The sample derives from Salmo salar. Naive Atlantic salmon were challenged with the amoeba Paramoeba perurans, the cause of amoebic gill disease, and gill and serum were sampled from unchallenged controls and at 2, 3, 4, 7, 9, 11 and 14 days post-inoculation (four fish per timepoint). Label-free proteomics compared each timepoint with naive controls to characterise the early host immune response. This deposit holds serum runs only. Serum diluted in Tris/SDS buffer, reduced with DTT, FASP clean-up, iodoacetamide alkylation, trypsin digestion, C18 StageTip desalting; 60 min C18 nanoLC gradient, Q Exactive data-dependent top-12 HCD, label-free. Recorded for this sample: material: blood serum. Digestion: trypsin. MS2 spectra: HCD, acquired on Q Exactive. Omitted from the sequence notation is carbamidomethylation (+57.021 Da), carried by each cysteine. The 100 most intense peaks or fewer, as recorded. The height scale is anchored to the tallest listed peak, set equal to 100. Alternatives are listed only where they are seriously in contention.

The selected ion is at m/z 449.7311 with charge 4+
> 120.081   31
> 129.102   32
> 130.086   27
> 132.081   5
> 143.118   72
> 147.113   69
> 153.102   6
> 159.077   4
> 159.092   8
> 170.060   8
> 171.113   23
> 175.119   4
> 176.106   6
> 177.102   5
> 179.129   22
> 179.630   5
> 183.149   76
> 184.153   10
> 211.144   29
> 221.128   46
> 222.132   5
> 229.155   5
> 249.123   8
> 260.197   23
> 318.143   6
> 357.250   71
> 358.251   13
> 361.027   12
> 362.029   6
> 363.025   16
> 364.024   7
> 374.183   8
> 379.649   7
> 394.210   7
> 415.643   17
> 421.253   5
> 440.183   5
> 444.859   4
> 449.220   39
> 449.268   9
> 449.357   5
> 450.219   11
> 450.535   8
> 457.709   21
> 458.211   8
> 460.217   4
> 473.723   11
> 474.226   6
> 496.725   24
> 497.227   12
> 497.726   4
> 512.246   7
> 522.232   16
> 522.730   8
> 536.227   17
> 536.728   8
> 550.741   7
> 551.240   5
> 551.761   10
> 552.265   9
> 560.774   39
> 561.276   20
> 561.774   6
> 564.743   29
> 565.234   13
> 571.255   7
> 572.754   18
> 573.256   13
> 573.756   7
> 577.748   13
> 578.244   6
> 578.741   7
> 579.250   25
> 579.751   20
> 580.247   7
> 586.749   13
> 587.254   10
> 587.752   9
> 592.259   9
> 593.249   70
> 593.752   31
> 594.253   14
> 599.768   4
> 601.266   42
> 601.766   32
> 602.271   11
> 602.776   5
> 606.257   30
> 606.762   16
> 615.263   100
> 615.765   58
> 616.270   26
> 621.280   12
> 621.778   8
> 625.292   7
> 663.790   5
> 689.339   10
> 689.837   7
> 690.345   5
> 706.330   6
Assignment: AVTFSAVPMETGPIPIK, carrying a potassium ion in place of a proton (+37.956 Da) at an undetermined site (confidence 40%)
Explained peaks:
ion	m/z
y1	147.113
y2	260.197
y3	357.250
y3^2	179.129
y9^2	512.246
y10^2	560.774
y13^2	689.339
b2	171.113
y1-H2O	129.102
y1-NH3	130.086
b2-H2O	153.102
a2	143.118
F immonium	120.081
y3^2 13C	179.630
y3 13C	358.251
y10^2 13C	561.276
y10^2 13C2	561.774
y13^2 13C	689.837
y13^2 13C2	690.345